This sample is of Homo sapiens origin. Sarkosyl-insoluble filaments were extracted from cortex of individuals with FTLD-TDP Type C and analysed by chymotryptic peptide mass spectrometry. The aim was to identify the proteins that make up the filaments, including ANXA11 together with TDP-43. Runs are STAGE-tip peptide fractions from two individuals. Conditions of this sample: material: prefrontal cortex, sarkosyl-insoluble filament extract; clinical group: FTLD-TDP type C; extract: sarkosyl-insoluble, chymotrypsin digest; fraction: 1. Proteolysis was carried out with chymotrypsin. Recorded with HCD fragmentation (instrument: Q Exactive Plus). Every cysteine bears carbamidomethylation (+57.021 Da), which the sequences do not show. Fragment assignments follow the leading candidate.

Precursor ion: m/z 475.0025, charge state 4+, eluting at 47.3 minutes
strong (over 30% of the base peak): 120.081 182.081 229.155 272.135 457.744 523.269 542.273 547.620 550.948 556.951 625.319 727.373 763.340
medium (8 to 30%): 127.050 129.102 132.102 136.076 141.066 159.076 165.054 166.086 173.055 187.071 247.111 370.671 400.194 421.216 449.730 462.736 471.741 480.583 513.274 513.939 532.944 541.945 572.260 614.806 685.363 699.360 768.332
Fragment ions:
- 132.10: y1 +L
- 229.16: y2 +P
- 272.14: b2 +RN(+0.98)
- 400.19: b4 +GA
- 513.27: b5 +L
- 727.37: b7 +VD
- 480.58: b13+++
- 523.27: b14+++ +Q
- 556.95: b15+++ +T
Sequence: RN(+0.98)GALVDARAREEQTPL
Posterior probability: 0.98
Modifications: deamidation on N2
Elemental formula: C78H133N27O28
Monoisotopic mass: 1895.9813 Da
Bonds covered: 8 of 16
Observed mass: 1895.981 Da